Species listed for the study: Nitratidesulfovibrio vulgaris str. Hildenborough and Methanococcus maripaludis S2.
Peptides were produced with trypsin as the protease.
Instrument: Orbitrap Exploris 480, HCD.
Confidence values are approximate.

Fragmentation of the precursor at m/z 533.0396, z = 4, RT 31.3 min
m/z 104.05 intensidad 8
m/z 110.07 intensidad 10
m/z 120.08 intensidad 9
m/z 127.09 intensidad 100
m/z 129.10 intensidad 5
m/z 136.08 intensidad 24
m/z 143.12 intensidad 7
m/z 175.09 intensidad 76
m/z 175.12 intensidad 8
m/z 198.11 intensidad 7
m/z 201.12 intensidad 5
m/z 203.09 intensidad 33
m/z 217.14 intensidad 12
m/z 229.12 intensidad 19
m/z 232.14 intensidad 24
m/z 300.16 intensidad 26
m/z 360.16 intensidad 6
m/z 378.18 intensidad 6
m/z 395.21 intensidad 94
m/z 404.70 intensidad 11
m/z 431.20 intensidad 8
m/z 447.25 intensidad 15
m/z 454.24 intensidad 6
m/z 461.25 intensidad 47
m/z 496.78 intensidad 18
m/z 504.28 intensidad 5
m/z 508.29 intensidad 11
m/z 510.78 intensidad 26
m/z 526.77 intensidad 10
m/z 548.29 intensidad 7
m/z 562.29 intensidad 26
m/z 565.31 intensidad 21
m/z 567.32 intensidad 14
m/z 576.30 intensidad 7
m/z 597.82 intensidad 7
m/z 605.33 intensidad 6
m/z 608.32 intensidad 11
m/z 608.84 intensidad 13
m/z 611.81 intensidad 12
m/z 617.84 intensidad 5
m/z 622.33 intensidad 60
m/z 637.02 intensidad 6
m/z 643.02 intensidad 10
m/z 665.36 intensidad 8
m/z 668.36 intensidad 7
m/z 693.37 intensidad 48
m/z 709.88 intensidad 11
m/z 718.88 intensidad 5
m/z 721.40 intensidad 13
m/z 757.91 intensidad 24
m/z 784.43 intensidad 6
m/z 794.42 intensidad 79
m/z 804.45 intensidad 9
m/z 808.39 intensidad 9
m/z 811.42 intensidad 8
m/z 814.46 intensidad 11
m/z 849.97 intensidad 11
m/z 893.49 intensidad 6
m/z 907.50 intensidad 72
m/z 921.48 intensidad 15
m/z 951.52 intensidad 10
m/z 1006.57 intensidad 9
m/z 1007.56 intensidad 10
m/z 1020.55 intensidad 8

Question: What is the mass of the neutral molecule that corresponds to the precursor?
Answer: Taking the proton mass 1.00728 off the m/z and then multiplying by 4 gives 2128.129 Da.

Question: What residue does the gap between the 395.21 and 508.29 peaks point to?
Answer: The interval measures 113.08 and matches leucine or isoleucine (L/I), residue mass 113.08.

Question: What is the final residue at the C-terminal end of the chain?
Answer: R (arginine).

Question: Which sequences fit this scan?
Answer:
1. AMLDALGKGEHVLTAGGLYGR: 0.99

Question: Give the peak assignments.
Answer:
  104.05 imm. M
  110.07 imm. H
  136.08 imm. Y
  175.09 a2
  175.12 y1
  198.11 y3(2+)
  201.12 int LD-CO
  203.09 b2
  229.12 int LD
  232.14 y2
  300.16 int LDA
  360.16 int MLD
  378.18 y3-NH3
  395.21 y3
  431.20 b4
  508.29 y4
  548.29 y5-NH3
  562.29 b11(2+)
  565.31 y5
  605.33 y18(3+)
  611.81 b12(2+)
  622.33 y6
  643.02 y19(3+)
  665.36 y13(2+)
  668.36 b13(2+)
  693.37 y7
  709.88 b14-H2O(2+)
  718.88 b14(2+)
  757.91 y15(2+)
  794.42 y8
  811.42 b17(2+)
  814.46 y16(2+)
  849.97 y17(2+)
  907.50 y9
  1006.57 y10
  1020.55 y20-H2O(2+)

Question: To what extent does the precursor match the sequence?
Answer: Calculated m/z: 533.0348; error: +9.1 ppm.